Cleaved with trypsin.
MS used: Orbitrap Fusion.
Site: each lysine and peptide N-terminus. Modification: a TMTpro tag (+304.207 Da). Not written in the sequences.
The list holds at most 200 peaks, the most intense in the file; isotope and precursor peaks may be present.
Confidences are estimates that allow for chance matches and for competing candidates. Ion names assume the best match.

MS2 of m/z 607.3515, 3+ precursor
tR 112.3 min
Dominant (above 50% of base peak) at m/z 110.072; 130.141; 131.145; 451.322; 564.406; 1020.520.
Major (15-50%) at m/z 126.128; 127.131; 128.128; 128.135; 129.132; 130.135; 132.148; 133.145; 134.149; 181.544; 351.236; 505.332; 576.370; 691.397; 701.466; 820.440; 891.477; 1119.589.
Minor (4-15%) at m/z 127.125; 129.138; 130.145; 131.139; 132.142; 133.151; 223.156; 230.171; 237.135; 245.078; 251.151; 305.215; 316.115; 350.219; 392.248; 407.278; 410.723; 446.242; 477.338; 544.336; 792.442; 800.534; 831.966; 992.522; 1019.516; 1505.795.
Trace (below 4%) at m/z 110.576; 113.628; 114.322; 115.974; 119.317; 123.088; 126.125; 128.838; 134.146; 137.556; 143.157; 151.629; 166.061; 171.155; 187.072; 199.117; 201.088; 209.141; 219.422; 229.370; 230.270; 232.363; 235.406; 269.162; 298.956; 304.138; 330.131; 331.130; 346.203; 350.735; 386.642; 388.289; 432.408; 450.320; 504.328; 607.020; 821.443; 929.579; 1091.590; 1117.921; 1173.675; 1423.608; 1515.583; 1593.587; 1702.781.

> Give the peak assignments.
y1 = 451.322, y2 = 564.406, y3 = 701.466, y3^2 = 351.236, y4 = 800.534, y5 = 929.579, b1 = 392.248, b2 = 505.332, b3 = 576.370, b4 = 691.397, b5 = 820.440, b6 = 891.477, b7 = 1020.520, b8 = 1119.589, a2 = 477.338, a5 = 792.442, a7 = 992.522, a8 = 1091.590, int. AD = 187.072, int. EA = 201.088, int. VH-CO = 209.141, int. HL-CO = 223.156, int. VH = 237.135, int. DE = 245.078, int. HL = 251.151, int. ADE = 316.115, int. EAE = 330.131, int. VHL = 350.219, Imm-H = 110.072, tag ion = 305.215, reporter ion = 126.125, reporter ion = 126.128, reporter ion = 127.125, reporter ion = 127.131, reporter ion = 128.128, reporter ion = 128.135, reporter ion = 129.132, reporter ion = 129.138, reporter ion = 130.135, reporter ion = 130.141, reporter ion = 130.145, reporter ion = 131.139, reporter ion = 131.145, reporter ion = 132.142, reporter ion = 132.148, reporter ion = 133.145, reporter ion = 133.151, reporter ion = 134.146, reporter ion = 134.149, b5 13C = 821.443

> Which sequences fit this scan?
SLADEAEVHLK
Certainty: 99%

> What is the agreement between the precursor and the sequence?
Calculation gives m/z 607.3518, hence an error of -0.5 ppm.

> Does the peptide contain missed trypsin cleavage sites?
No missed sites.

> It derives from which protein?
Growth arrest-specific protein 7 (Gas7, Q60780), residues 226 to 236.